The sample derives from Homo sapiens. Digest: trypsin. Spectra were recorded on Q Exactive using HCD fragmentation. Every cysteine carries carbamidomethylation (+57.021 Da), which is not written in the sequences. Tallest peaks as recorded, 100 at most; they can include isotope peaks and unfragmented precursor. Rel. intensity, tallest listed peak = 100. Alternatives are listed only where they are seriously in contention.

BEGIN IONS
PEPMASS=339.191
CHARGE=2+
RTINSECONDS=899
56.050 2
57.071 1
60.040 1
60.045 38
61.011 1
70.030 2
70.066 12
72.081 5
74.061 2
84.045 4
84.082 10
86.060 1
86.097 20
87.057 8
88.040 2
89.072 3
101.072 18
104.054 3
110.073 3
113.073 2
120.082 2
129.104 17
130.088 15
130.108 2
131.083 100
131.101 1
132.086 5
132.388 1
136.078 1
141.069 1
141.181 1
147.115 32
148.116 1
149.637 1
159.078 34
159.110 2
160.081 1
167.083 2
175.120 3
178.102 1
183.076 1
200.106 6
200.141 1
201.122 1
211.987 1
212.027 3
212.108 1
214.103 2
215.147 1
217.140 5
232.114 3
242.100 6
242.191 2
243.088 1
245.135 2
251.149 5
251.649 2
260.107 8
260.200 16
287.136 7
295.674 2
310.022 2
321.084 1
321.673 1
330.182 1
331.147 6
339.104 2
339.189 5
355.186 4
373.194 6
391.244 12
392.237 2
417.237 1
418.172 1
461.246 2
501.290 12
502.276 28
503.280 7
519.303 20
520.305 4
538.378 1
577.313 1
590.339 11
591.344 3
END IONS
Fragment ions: 147.115 y1 +K, 260.200 y2 +L, 391.244 y3 +M, 519.303 y5 +GA, 590.339 y6 +A, 295.674 y6^2, 159.078 b2 +SA, 287.136 b4 +GA, 129.104 y1-H2O, 130.088 y1-NH3, 242.191 y2-H2O, 502.276 y5-NH3, 141.069 b2-H2O, 60.045 a1, 131.083 a2, 330.182 prec-H2O^2, 339.189 prec^2, 200.106 int AGA, 217.140 int ML-CO, 245.135 int ML, 260.107 int GAM, 331.147 int AGAM, 373.194 int GAML, 84.082 Imm-K-NH3, 86.097 Imm-L/I, 104.054 Imm-M, 130.108 y1-H2O+i, 132.086 a2+i, 148.116 y1+i, 160.081 b2+i, 503.280 y5-NH3+i, 520.305 y5+i, 591.344 y6+i
Suggested sequence: SAGAMLK
Chance of being right: 95%
Modified residues: none; Monoisotopic mass: 676.3578 Da; Share of listed intensity explained: 75%; Precursor neutral mass: 676.367 Da; Order not shown by the fragments: G3-A4